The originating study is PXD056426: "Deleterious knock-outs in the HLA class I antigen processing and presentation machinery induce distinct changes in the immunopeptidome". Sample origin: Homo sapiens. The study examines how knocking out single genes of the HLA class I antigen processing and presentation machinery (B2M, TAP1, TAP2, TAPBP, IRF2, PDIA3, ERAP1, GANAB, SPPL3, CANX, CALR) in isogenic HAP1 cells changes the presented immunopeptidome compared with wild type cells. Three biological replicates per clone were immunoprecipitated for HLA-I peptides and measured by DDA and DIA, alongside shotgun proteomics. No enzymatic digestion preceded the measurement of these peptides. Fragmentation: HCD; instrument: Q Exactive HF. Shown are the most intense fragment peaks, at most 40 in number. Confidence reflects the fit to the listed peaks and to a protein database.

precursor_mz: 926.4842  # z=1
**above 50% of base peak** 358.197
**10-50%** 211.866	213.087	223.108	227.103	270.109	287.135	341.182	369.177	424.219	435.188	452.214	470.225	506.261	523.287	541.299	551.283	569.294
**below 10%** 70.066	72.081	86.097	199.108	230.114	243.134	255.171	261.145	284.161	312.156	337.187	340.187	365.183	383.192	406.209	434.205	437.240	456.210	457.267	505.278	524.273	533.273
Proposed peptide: SLGPDVPEL
Probability: 0.90
PTMs: none
Share of listed intensity explained: 55%
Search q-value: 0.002
Precursor neutral mass: 925.477 Da
Explained peaks: 261.145 (y2); 358.197 (y3); 457.267 (y4); 470.225 (b5); 569.294 (b6); 243.134 (y2-H2O); 340.187 (y3-H2O); 337.187 (b4-H2O); 452.214 (b5-H2O); 551.283 (b6-H2O); 541.299 (a6); 270.109 (int(GPD)); 312.156 (int(PDV)); 369.177 (int(GPDV)); 383.192 (int(LGPD)); 70.066 (imm P); 72.081 (imm V); 86.097 (imm L/I)